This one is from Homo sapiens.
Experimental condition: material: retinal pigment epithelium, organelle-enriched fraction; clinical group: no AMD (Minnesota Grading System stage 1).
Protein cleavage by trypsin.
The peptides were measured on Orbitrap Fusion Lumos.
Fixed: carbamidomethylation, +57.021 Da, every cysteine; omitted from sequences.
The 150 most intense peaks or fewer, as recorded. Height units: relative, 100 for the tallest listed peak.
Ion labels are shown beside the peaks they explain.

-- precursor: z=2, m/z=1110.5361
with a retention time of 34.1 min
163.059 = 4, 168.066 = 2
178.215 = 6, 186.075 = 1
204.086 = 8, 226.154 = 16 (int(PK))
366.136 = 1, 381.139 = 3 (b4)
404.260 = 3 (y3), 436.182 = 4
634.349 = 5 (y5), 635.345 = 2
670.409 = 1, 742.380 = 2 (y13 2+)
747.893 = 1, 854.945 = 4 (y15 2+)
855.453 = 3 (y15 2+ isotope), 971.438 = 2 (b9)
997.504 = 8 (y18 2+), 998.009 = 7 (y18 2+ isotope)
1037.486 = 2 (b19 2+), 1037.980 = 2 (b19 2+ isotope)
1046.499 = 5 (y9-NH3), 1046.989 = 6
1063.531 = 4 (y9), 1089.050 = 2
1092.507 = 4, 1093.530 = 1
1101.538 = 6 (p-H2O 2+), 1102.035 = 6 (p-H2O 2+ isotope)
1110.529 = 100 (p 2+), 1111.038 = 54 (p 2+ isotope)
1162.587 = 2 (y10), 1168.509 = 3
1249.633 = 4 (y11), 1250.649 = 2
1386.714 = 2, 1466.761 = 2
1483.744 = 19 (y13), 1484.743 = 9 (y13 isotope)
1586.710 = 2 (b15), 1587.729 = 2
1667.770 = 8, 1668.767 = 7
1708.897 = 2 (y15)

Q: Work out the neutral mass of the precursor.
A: 2219.058 Da, the result of (m/z minus 1.00728) times 2.

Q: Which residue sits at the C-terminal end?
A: K, lysine.

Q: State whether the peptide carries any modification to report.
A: Yes; cyclisation to pyroglutamate on the N-terminus.

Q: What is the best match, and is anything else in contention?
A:
- (pyro)-QDGPMPKPHSVSLNDTETRK, 99%